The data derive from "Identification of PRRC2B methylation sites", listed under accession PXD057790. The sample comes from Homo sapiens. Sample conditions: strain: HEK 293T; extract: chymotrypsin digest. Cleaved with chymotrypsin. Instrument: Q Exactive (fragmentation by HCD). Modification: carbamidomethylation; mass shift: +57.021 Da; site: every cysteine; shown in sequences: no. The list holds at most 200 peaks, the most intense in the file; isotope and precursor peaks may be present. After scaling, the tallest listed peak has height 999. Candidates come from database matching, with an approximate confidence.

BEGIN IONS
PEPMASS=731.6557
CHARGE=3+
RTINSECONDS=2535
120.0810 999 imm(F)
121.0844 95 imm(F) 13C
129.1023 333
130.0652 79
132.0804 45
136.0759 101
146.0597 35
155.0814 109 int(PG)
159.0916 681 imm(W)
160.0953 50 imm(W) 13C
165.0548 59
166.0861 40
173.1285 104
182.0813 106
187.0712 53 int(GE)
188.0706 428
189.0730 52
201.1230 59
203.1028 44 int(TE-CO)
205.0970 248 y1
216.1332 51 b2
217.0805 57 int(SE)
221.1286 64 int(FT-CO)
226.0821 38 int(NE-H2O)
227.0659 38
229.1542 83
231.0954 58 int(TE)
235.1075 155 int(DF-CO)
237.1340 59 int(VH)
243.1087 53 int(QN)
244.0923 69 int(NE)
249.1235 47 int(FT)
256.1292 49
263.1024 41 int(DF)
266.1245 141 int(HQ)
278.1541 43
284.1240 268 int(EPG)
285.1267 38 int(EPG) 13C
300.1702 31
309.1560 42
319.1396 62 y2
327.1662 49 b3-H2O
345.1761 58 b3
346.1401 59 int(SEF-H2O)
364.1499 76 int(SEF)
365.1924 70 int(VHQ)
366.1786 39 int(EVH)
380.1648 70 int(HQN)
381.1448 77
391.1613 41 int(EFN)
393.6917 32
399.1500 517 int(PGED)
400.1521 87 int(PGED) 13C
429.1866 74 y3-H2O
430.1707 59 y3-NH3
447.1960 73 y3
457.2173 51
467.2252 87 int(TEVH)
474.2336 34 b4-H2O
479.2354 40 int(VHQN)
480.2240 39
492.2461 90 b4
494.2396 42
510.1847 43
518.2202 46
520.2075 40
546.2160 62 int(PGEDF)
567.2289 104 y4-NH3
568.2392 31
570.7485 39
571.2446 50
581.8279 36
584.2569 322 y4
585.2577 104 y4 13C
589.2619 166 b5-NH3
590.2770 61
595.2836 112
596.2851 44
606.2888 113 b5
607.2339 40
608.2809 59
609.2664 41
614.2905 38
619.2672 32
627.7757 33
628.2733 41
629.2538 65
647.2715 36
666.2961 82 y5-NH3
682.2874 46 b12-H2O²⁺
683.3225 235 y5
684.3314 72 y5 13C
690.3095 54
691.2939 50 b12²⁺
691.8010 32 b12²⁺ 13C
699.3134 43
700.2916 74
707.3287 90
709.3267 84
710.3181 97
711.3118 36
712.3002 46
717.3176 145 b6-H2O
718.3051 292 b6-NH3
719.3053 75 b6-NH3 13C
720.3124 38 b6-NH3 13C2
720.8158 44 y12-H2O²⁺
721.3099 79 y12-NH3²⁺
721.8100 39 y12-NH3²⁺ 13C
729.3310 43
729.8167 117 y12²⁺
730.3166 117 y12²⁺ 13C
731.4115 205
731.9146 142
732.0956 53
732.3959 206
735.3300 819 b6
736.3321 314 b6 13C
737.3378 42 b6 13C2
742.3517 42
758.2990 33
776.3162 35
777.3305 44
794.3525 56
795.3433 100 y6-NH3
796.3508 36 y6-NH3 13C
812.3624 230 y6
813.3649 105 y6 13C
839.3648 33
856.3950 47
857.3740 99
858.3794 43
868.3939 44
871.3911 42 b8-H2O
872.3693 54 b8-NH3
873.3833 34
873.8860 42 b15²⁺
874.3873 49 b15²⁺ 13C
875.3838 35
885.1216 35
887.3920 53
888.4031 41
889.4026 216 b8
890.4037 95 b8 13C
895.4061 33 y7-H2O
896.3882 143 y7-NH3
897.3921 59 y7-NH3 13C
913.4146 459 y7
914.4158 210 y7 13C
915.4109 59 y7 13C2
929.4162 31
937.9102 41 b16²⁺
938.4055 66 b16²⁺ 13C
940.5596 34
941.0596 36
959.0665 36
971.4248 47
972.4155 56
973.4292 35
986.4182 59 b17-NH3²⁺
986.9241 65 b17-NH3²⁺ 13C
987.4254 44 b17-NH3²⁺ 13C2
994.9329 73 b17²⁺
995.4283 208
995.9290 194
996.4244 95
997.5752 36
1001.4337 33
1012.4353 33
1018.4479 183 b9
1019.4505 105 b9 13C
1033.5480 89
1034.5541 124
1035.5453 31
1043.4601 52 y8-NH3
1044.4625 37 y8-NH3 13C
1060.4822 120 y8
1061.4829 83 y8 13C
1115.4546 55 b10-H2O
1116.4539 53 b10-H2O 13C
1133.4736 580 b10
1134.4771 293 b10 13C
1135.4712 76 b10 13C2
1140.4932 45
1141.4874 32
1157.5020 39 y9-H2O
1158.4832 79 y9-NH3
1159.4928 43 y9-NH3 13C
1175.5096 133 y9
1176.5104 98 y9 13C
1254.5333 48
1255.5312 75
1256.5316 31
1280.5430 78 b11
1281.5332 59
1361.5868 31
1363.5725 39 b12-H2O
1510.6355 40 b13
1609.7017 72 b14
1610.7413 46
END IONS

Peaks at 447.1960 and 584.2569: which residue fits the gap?
Observed difference: 137.0609. Matching residue: histidine (H). Residue mass: 137.0589.

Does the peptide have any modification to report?
Negative.

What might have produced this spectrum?
KSEFNEPGEDFTEVHQNW
Assignment confidence: 99%